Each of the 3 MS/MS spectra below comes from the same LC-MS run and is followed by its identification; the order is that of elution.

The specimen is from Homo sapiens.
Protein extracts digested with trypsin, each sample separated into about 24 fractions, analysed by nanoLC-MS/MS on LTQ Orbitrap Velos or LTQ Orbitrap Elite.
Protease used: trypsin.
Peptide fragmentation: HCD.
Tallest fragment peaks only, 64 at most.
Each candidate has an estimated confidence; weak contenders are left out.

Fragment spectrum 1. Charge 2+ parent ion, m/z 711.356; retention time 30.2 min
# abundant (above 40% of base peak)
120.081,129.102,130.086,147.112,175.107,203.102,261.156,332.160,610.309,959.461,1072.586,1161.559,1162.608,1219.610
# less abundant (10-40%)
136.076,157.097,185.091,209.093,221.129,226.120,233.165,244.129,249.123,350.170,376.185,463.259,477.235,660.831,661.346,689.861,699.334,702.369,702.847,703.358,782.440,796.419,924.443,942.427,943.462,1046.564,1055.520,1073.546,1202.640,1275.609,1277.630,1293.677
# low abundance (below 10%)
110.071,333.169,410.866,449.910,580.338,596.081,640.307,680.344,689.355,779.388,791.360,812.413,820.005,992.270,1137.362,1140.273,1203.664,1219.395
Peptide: TTFLYRYTDNK [very high]
What each peak is:
147.11 → y1
261.16 → y2
376.19 → y3
477.24 → y4
959.46 → y7
1219.61 → y9
610.31 → y9^2+
660.83 → y10^2+
203.10 → b2
350.17 → b3
463.26 → b4
1161.56 → b9
1275.61 → b10
129.10 → y1-H2O
130.09 → y1-NH3
244.13 → y2-NH3
942.43 → y7-NH3
1055.52 → y8-NH3
185.09 → b2-H2O
332.16 → b3-H2O
175.11 → a2
702.85 → precursor-NH3^2+
221.13 → TF-CO internal
249.12 → TF internal
120.08 → imm(F)
136.08 → imm(Y)

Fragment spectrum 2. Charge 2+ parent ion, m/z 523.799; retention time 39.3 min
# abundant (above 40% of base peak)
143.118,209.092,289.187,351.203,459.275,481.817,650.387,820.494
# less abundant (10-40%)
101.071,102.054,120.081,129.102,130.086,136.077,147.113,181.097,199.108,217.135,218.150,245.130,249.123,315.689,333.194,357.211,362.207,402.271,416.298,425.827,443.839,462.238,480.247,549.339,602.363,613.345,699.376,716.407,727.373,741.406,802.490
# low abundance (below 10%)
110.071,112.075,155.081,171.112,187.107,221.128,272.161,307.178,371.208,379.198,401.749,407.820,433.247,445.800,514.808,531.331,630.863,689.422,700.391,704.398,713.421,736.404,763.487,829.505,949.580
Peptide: Q[Deamidated]PGITFIAAK [high]
What each peak is:
147.11 → y1
218.15 → y2
289.19 → y3
402.27 → y4
549.34 → y5
650.39 → y6
820.49 → y8
459.28 → y9^2+
129.10 → y1-H2O
130.09 → y1-NH3
272.16 → y3-NH3
802.49 → y8-H2O
401.75 → y8-H2O^2+
209.09 → b2-H2O
379.20 → b4-H2O
480.25 → b5-H2O
102.05 → a1
199.11 → a2
143.12 → GI-CO internal
155.08 → PG internal
171.11 → GI internal
221.13 → TF-CO internal
249.12 → TF internal
362.21 → ITF internal
433.25 → TFIA internal
120.08 → imm(F)

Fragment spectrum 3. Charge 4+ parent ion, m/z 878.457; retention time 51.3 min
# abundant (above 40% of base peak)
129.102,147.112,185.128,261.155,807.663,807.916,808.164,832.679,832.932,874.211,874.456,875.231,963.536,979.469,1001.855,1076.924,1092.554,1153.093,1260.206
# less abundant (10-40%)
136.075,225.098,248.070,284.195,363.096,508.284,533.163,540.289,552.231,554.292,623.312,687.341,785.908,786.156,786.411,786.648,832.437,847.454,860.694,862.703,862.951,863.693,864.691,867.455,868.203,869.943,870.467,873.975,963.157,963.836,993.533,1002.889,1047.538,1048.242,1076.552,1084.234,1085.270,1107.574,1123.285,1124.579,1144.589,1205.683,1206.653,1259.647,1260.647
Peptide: ALVSHN[Deamidated]GSLINVGSLLQRAEQQDSGRLYLENK [high]
What each peak is:
147.11 → y1
261.16 → y2
540.29 → y9^2+
1124.58 → y19^2+
1153.09 → y20^2+
1259.65 → y22^2+
1001.86 → y27^3+
1047.54 → y28^3+
1076.55 → y29^3+
807.66 → y29^4+
860.69 → y31^4+
185.13 → b2
284.20 → b3
508.28 → b5
623.31 → b6
993.53 → b10
1107.57 → b11
554.29 → b11^2+
1206.65 → b12
1084.23 → b30^3+
129.10 → y1-H2O
1144.59 → y20-NH3^2+
136.08 → imm(Y)
807.92 → y29^4+ 13C
808.16 → y29^4+ 13C2